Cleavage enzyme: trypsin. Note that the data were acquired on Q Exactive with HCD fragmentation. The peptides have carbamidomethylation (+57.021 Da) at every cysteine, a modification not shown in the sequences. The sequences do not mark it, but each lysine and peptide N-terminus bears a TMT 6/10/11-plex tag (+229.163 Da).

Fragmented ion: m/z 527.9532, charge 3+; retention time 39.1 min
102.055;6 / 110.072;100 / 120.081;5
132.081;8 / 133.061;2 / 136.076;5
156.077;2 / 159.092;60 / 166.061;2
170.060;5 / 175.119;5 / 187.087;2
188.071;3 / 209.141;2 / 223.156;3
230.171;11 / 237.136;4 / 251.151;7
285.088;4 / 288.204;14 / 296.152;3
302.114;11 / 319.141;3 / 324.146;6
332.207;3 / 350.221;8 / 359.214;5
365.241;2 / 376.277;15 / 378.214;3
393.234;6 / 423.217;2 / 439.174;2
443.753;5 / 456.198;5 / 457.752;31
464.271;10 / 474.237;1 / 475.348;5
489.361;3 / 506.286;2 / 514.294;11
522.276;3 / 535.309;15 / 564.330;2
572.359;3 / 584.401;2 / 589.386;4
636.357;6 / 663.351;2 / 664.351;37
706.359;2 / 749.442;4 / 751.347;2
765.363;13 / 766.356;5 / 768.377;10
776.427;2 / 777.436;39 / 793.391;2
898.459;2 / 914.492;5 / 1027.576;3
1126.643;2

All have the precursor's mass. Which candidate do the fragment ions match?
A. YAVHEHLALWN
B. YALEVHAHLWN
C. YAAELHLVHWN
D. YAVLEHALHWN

Option C. The number of matched b and y ions is 4 for A, 4 for B, 13 for C and 6 for D.

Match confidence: near certain, 99%
Peaks accounted for:
* 110.07 = immonium H
* 159.09 = immonium W
* 777.44 = b5+
* 664.35 = b4+
* 457.75 = b6++
* 535.31 = b3+
* 230.17 = whole tag
* 302.11 = y2-NH3+
* 514.29 = b7++
* 464.27 = b2+
* 350.22 = internal HLV
* 251.15 = internal LH
* 102.06 = immonium E
* 636.36 = a4+
* 393.23 = b1+
* 324.15 = internal HW
* 914.49 = b6+
* 456.20 = y3+
* 136.08 = immonium Y
* 749.44 = a5+
* 237.14 = internal VH
* 319.14 = y2+
* 522.28 = prec-NH3+++
* 296.15 = internal HW-CO
* 1027.58 = b7+
* 223.16 = internal LH-CO
* 133.06 = y1+
* 439.17 = y3-NH3+
* 365.24 = a1+
* 423.22 = internal VHW
* 1126.64 = b8+
* 209.14 = internal VH-CO